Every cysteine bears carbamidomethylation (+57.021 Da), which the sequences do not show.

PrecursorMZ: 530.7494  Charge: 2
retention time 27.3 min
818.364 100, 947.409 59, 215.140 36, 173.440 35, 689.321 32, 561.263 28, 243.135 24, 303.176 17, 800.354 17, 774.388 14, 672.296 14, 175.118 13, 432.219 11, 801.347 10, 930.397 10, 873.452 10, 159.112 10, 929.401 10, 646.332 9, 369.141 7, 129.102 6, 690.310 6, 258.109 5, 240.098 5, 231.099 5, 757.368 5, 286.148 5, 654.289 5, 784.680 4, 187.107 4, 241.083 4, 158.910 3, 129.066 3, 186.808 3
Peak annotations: 818.364 [y6+] | 947.409 [y7+] | 215.140 [a2+] | 689.321 [y5+] | 561.263 [y4+] | 243.135 [b2+] | 303.176 [y2+] | 800.354 [y6-H2O+] | 672.296 [y5-NH3+] | 175.118 [y1+] | 432.219 [y3+] | 801.347 [y6-NH3+] | 930.397 [y7-H2O+ M+1] | 929.401 [y7-H2O+] | 258.109 [int. EQ] | 240.098 [int. EQ-H2O] | 286.148 [y2-NH3+]
Top candidate: IEEQEEQR
Est. probability: 99%
Modifications: none; Monoisotopic mass: 1059.4833 Da; Error: +0.9 ppm; Share of listed intensity explained: 75%; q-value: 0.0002; Protein: Eukaryotic translation initiation factor 4 gamma 3 (Eif4g3, Q80XI3); Position in protein: 1000-1007; Protein's organism: Mus musculus

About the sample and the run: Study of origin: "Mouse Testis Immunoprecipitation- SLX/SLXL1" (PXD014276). The material is from Mus musculus. Recorded for this sample: material: testis lysate; treatment: SLX/SLXL1 antibody immunoprecipitation. The enzyme used for digestion was trypsin. The technique used to fragment the peptides was HCD.